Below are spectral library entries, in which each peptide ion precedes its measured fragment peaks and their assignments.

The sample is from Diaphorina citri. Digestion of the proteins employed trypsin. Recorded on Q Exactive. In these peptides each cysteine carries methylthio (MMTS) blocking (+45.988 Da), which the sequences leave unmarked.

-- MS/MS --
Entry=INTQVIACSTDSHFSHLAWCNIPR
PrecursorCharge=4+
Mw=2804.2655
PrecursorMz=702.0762
idx	m/z	Intensität	Zuordnung
1	905.41	100	y7
2	834.38	91	y6
3	230.11	75	internal TQ
4	228.13	73	b2
5	1033.93	72
6	648.30	72	y5
7	329.18	64	b3
8	1068.95	62	y18^2+
9	628.29	52
10	272.17	44	y2
11	1243.60	42	y10 M+1
12	213.16	42	internal VI
13	854.45	35
14	200.14	35	a2
15	1389.66	34	y11
16	311.17	33	b3-H2O
17	1242.58	33	y10
18	684.36	32
19	300.15	32
20	592.77	31
21	751.32	31
22	1018.49	31	y8
23	1125.48	30	y19^2+
24	958.93	30	y16^2+
25	1033.44	28	y17^2+
26	255.15	27	y2-NH3
27	211.11	27	b2-NH3
28	786.34	26
29	807.87	25	y13^2+ M+1
30	797.91	24
31	1005.56	24
32	874.53	23
33	853.95	21
34	940.44	20
35	225.10	20	internal SH
36	748.37	20
37	1176.02	20
38	499.30	19	y4
39	836.37	19
40	807.38	19	y13^2+
41	344.16	18	internal NTQ
42	326.15	18	internal NTQ-H2O
43	693.81	18
44	327.13	18
45	1121.55	18
46	797.39	17
47	764.36	17
48	915.42	17	y15^2+
49	519.24	17
50	841.42	16
51	1035.47	16
52	689.30	16	y17^3+
53	1232.49	16
54	865.40	16
55	215.14	16
56	994.51	16
57	216.10	15	internal NT
58	524.57	15
59	748.25	15
60	903.49	15
61	1175.54	15
62	212.10	15	internal TQ-H2O
63	775.46	14
64	294.15	14
Est. probability: 99%

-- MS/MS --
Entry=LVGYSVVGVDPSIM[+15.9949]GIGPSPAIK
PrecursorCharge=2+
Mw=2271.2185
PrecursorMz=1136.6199
idx	m/z	Intensität	Zuordnung
1	1555.82	100	y16 M+1
2	1283.70	91	y13
3	669.40	80	y7
4	438.27	63
5	1554.83	62	y16
6	1398.73	60	y14
7	1220.70	60	y13-CH4SO M+1
8	1219.70	60	y13-CH4SO
9	1654.90	50
10	428.29	42	y4
11	670.39	42
12	389.18	40
13	1491.81	36
14	619.35	35	b6
15	1653.92	32	y17
16	1334.74	31	y14-CH4SO
17	869.44	29
18	405.25	27
19	612.37	25	y6
20	185.16	25	a2
21	1490.80	25
22	601.33	23	b6-H2O
23	213.16	23	b2
24	282.18	23	internal PAI
25	270.18	22	b3
26	839.50	22	y9
27	537.34	21
28	1210.61	20
29	591.35	20	a6
30	290.11	19	internal GYS-H2O
31	506.26	19
32	520.28	17	b5
33	381.25	17
34	407.19	16	internal VGYS
35	1234.62	16
36	986.52	16	y10
37	987.54	16
38	1498.81	15
39	488.25	15
40	308.12	14	internal GYS
41	339.20	13
42	1082.55	13
43	424.26	13
44	201.12	13
45	1590.89	12
46	1102.04	12
47	757.43	12	b8-H2O
48	1323.68	12
49	474.27	12
50	574.33	12
51	1101.05	11
52	361.19	11
53	1840.99	11
54	690.42	11
55	538.28	11
56	325.19	11	internal GIGP
57	968.50	10
58	1049.55	10
59	775.44	10	b8
60	260.20	10	y2
61	886.43	10
62	443.23	10
63	700.40	10	b7-H2O
64	1754.89	10
Est. probability: 99%

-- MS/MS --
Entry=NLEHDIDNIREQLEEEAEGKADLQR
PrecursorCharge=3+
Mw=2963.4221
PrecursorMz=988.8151
idx	m/z	Intensität	Zuordnung
1	420.27	100
2	1305.14	93
3	983.15	87	prec-NH3^3+
4	1528.82	81
5	870.43	78	y22^3+ M+1
6	1236.59	74
7	416.26	64	y3
8	1236.11	50	y21^2+
9	336.12	47
10	1527.80	46
11	913.45	45
12	1369.67	43	y23^2+ M+1
13	954.46	42
14	1178.59	42	y20^2+
15	1064.54	42	y18^2+
16	1260.63	40
17	787.44	38	y7
18	609.27	34	b5
19	1122.05	33	y19^2+
20	870.09	31	y22^3+
21	1275.10	31	b22^2+
22	1261.66	30
23	1304.65	30	y22^2+
24	851.44	29
25	228.13	28	b2
26	764.91	27
27	1074.56	27
28	850.43	24
29	748.38	24
30	602.33	24	y5
31	1374.68	24
32	849.43	24
33	916.48	24	y8
34	925.95	23
35	977.48	22
36	1065.53	22
37	837.36	22
38	1369.17	21	y23^2+
39	860.93	21
40	1733.01	21
41	494.23	20	b4
42	954.14	20
43	270.60	19
44	979.18	19
45	494.76	19
46	924.94	19	b15^2+
47	975.49	18
48	796.40	18
49	722.35	18	b6
50	969.80	18
51	951.14	18
52	739.36	18	b12^2+
53	984.49	17
54	723.34	17
55	357.18	16	b3
56	418.27	16
57	800.38	15
58	657.28	15
59	596.64	14
60	386.13	14
61	253.09	14
62	268.17	14
63	316.21	13
64	450.22	13
Est. probability: 99%

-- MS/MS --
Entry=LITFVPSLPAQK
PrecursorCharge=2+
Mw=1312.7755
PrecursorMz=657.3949
idx	m/z	Intensität	Zuordnung
1	740.43	100	y7
2	443.26	72	y4
3	199.18	61	a2
4	136.08	39
5	249.12	32	internal TF
6	120.08	29	immonium F
7	129.10	28	y1-H2O
8	348.19	28	internal TFV
9	227.18	28	b2
10	221.13	28	internal TF-CO
11	110.07	22
12	310.21	22	b3-H2O
13	1087.62	21	y10
14	147.11	15	y1
15	328.22	15	b3
16	457.28	13	b4-H2O
17	297.16	13	internal PAQ
18	370.72	13	y7^2+
19	461.28	13	internal ITFV
20	235.12	12
21	839.49	11	y8
22	201.12	11	internal SL
23	986.56	10	y9
24	215.14	10	internal IT
25	143.12	9
26	556.35	9	y5
27	156.08	8
28	159.09	8
29	175.12	8
30	243.13	8
31	197.13	8	internal VP
32	101.07	8	immonium Q
33	130.09	7	y1-NH3
34	169.13	7	internal VP-CO
35	164.08	7
36	201.09	7
37	136.09	7
38	258.14	7	y2-NH3
39	299.17	7
40	447.30	7
41	344.20	7	internal FVP
42	102.06	6
43	967.49	6
44	298.17	6	internal PSL
45	740.30	6
46	275.17	6	y2
47	115.09	6
48	347.23	6
49	270.11	6
50	141.10	6
51	158.09	6
52	129.07	6
53	574.37	5
54	231.11	5	internal TF-H2O
55	92.02	5
56	157.13	5
57	113.07	5
58	371.21	5
59	187.14	5	internal IT-CO
60	143.08	5
61	1023.37	5
62	234.14	5
63	594.33	5
64	216.10	5
Est. probability: 99%

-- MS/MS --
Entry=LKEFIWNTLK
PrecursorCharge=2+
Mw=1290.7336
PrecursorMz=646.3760
idx	m/z	Intensität	Zuordnung
1	129.10	100	y1-H2O
2	1050.56	28	y8
3	120.08	19	immonium F
4	242.19	14	b2
5	921.52	14	y7
6	136.08	13
7	110.07	11
8	661.37	10	y5
9	147.11	10	y1
10	589.83	9	y9^2+
11	371.23	6	b3
12	130.09	6	y1-NH3
13	774.45	6	y6
14	475.29	6	y4
15	159.09	6	immonium W
16	101.07	5
17	175.12	5
18	199.18	5
19	240.13	5	internal KE-H2O
20	102.06	4	immonium E
21	197.16	4
22	1032.54	4
23	533.22	4
24	226.12	3
25	286.14	3
26	233.16	3
27	228.14	3
28	169.13	3
29	201.12	3
30	361.24	3	y3
31	213.09	2
32	177.10	2
33	216.10	2	internal NT
34	817.89	2
35	662.36	2
36	683.38	2
37	703.41	2
38	260.20	2	y2
39	225.16	2	b2-NH3
40	757.42	2	y6-NH3
41	142.12	2
42	116.07	2
43	873.40	2
44	1033.56	2
45	402.18	2	internal WNT
46	94.32	2
47	155.08	2
48	204.13	2
49	258.15	2	internal KE
50	689.36	2
51	430.88	2
52	533.92	2
53	309.30	2
54	187.07	2
55	92.63	2
56	139.33	2
Est. probability: 99%